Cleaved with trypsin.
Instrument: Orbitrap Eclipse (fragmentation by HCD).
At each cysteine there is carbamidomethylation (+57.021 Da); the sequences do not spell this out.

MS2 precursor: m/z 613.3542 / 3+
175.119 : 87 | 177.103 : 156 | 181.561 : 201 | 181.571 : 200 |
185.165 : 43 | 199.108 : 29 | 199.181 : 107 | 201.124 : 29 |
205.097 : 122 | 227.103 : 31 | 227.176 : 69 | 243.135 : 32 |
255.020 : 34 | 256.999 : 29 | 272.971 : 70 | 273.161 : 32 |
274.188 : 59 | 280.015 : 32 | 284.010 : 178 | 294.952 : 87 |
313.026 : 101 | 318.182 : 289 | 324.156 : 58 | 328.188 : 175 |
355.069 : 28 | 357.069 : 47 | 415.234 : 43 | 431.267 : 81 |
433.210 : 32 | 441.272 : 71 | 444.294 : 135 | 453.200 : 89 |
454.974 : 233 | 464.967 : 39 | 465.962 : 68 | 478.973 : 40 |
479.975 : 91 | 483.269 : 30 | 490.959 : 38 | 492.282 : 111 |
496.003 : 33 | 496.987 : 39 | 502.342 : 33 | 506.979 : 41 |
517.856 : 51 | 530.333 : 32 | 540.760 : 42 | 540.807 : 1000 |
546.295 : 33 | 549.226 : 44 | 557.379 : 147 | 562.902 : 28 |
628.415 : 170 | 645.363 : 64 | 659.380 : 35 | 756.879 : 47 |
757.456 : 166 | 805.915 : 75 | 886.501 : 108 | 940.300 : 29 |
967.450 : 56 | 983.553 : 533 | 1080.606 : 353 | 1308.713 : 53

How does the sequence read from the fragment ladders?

Neutral mass 1837.041 Da (precursor m/z 613.3542, 3+).

y series | from C-terminus | start H2O + H+ (19.018):
y1 175.119: +156.101 = R
y2 274.188: +99.069 = V
y 444.294: +170.106 = possibly A + V, or G + L/I
y 557.379: +113.085 = L/I
y 628.415: +71.036 = A
y 757.456: +129.041 = E
y 886.501: +129.045 = E
y 983.553: +97.052 = P
y 1080.606: +97.053 = P
y 1308.713: +228.107 = possibly D + L/I, or E + V, or M + P
Step from the final y ion to the whole peptide (MH+): 529.34 = a stretch of undetermined residues

b ladder (N-terminus first), start = proton (1.007):
b2 205.097: +204.090 = possibly F + G
b3 318.182: +113.085 = L/I
b4 431.267: +113.085 = L/I
b5 530.333: +99.066 = V
b6 645.363: +115.030 = D

Given the precursor mass, the b ion at 645.363 and the y ion at 1080.606 break bonds that are 113.09 apart: L/I

These steps get as far as (204.090 Da)LLVDLPPEEAL(170.106 Da)VR, leaving the gaps open. Any L could be I.

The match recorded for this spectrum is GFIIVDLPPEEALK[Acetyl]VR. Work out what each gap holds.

GF weighs 204.090, for the gap of 204.090.
K[Acetyl] weighs 170.106, for the gap of 170.106.
The whole peptide comes to 1837.035 Da, against 1837.041 measured.

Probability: 99%
Peak identities: y9(2+) at 540.807; y8 at 983.553; y9 at 1080.606; b3 at 318.182; IVD internal at 328.188; y5 at 628.415; y6 at 757.456; a2 at 177.103; y4 at 557.379; y3 at 444.294; b2 at 205.097; y8(2+) at 492.282; y7 at 886.501; II-CO internal at 199.181; PPEE internal at 453.200; y1 at 175.119; b4 at 431.267; IIVD internal at 441.272; II internal at 227.176; b6 at 645.363; y2 at 274.188; PPE internal at 324.156; y11 at 1308.713; a5 at 502.342; b5 at 530.333; PE internal at 227.103; PE-CO internal at 199.108